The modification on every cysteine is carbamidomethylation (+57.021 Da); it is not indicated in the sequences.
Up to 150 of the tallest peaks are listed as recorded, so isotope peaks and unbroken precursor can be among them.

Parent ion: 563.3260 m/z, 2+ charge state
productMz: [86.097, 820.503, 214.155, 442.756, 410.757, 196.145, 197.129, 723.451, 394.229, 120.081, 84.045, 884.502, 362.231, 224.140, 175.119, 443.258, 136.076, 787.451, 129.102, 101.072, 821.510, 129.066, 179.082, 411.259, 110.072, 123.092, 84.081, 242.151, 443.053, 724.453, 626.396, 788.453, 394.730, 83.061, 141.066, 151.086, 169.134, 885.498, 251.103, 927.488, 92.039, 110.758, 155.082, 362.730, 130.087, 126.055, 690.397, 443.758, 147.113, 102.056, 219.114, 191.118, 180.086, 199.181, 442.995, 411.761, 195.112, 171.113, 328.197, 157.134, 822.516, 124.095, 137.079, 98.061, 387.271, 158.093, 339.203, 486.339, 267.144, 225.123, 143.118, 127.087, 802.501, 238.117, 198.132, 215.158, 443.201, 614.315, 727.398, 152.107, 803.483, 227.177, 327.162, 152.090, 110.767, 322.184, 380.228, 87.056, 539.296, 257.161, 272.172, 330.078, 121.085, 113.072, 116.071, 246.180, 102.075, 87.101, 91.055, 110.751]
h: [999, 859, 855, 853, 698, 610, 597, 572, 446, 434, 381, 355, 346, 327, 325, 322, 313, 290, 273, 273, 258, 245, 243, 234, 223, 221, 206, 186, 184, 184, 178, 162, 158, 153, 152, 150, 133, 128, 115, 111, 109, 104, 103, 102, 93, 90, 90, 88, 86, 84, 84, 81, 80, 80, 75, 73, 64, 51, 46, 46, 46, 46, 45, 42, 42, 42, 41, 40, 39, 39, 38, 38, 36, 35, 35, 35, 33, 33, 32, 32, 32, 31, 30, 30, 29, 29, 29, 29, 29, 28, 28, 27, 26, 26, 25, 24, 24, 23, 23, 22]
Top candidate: QLPPGM(+15.99)VLVR, probability 0.99
Modified residues: oxidation on M6
Calculated mass: 1124.6376 Da
Bonds covered: 6 of 9
Protein match: Transcription initiation factor TFIID subunit 4 (TAF4, O00268)
Location: 450-459
Organism: Homo sapiens
Precursor neutral mass: 1124.637 Da
Ion assignments:
ion	m/z
imm Q-NH3	84.045
imm L/I	86.097
imm L/I iso1	87.101
a_1	101.072
a_1 iso1	102.075
y_1-NH3	158.093
y_1	175.119
a_2	214.155
a_2 iso1	215.158
b_2-H2O	224.140
b_2-NH3	225.123
b_2	242.151
y_2-NH3	257.161
b_3	339.203
y_7-CH4SO^2+	362.231
y_7-CH4SO^2+ iso1	362.730
y_3	387.271
y_7^2+	394.229
y_7^2+ iso1	394.730
y_8-CH4SO^2+	410.757
y_8-CH4SO^2+ iso1	411.259
y_8-CH4SO^2+ iso2	411.761
y_8^2+	442.756
y_4	486.339
y_6-CH4SO	626.396
y_6	690.397
y_7-CH4SO	723.451
y_7-CH4SO iso1	724.453
y_7	787.451
y_7 iso1	788.453
y_8-CH4SO	820.503
y_8-CH4SO iso1	821.510
y_8-CH4SO iso2	822.516
y_8	884.502
y_8 iso1	885.498

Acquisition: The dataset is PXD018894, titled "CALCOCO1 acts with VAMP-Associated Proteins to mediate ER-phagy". Biological source: Homo sapiens. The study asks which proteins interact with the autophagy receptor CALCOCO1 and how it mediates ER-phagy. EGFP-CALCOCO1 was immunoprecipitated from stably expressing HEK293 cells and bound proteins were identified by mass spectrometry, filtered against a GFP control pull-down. The enzyme used for digestion was trypsin. Spectra were acquired by HCD fragmentation; the instrument was Q Exactive.